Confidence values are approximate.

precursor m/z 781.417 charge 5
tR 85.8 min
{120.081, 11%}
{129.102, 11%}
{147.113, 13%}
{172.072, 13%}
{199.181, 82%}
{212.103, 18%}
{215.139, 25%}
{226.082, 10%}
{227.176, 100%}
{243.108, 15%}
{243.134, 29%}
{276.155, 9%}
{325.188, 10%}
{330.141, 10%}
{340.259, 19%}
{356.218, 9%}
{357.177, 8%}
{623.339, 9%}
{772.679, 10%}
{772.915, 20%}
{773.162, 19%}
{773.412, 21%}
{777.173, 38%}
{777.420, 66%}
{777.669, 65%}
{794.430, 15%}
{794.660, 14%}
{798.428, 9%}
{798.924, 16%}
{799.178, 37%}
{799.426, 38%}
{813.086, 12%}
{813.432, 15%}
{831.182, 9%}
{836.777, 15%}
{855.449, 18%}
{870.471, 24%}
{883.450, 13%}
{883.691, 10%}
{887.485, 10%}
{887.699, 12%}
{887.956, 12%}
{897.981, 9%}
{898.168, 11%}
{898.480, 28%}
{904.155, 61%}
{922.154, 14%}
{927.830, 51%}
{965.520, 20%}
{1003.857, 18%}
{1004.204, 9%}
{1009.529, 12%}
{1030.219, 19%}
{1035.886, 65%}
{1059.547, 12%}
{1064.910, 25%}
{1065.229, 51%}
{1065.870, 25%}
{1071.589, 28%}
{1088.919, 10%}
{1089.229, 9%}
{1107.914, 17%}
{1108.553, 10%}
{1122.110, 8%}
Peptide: LLLENGASPNLATTAGHTPLHTAAREGHVDTALALLEK (90%)
Chemical formula: C170H280N50O55
Theoretical neutral mass: 3902.0650 Da
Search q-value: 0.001
Protein match: Ankyrin-1 (Ank1, Q02357)
Taxon: Mus musculus
Measured neutral mass: 3902.049 Da
Residues the ladder does not order: E4-S8, P9-N10, T14-H17, P19-H21, T22-R25, E26-L36
Identified fragments: 129.102 (y1-H2O+) | 147.113 (y1+) | 199.181 (a2+) | 227.176 (b2+) | 243.108 (int. NGA) | 276.155 (y2+) | 325.188 (int. PNL) | 330.141 (int. NGAS) | 340.259 (b3+) | 356.218 (int. LLE) | 357.177 (int. LEN) | 623.339 (b6-NH3+) | 798.428 (b8+) | 836.777 (b25+++) | 870.471 (y25+++) | 897.981 (y17++) | 904.155 (y26+++) | 927.830 (y27+++) | 965.520 (y28+++) | 1009.529 (b10+) | 1035.886 (y30+++) | 1071.589 (y20++) | 1122.110 (y21++)

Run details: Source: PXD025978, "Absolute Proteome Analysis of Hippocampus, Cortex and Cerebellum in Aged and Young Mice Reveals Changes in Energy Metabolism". Organism(s): Mus musculus. Recorded for this sample: strain: C57BL/10J; extract: SDS lysate, MED FASP LysC and trypsin digest. enzyme=trypsin. Note that the data were acquired on Q Exactive HF with HCD fragmentation.